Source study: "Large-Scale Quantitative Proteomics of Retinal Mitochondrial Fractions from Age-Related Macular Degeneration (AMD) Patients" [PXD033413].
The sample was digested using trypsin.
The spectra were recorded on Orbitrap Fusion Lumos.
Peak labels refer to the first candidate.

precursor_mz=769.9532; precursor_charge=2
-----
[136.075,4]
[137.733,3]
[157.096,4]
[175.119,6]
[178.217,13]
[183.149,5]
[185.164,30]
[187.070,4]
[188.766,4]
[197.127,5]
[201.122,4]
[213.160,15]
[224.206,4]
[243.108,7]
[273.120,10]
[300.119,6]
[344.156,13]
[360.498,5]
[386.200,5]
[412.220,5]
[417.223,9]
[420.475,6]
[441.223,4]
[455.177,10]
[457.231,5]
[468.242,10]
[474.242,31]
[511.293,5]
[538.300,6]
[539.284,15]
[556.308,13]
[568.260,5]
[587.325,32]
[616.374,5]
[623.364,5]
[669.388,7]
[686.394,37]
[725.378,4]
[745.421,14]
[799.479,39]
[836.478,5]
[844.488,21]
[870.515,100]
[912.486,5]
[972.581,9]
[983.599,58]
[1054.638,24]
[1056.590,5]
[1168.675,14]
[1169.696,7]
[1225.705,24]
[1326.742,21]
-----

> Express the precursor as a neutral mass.
Taking the proton mass 1.00728 off the m/z and then multiplying by 2 gives 1537.892 Da.

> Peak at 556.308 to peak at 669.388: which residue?
For a gap of 113.080, the match is leucine or isoleucine (L/I), with residue mass 113.084.

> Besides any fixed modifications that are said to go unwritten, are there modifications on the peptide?
No, none to report.

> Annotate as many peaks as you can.
y1 = 175.119, y5 = 417.223, y6 = 474.242, y7 = 587.325, y8 = 686.394, y9 = 799.479, y10 = 870.515, y11 = 983.599, y12 = 1054.638, y13 = 1168.675, y14 = 1225.705, y15 = 1326.742, b2 = 213.160, b6 = 556.308, b7 = 669.388, b5-17 = 468.242, b6-18 = 538.300, b6-17 = 539.284, a2 = 185.164, GNA internal = 243.108, TGN internal = 273.120, TGNA internal = 344.156, LTGN internal = 386.200

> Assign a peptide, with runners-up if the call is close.
VLTGNAIALVLGGGGAR, probability 0.99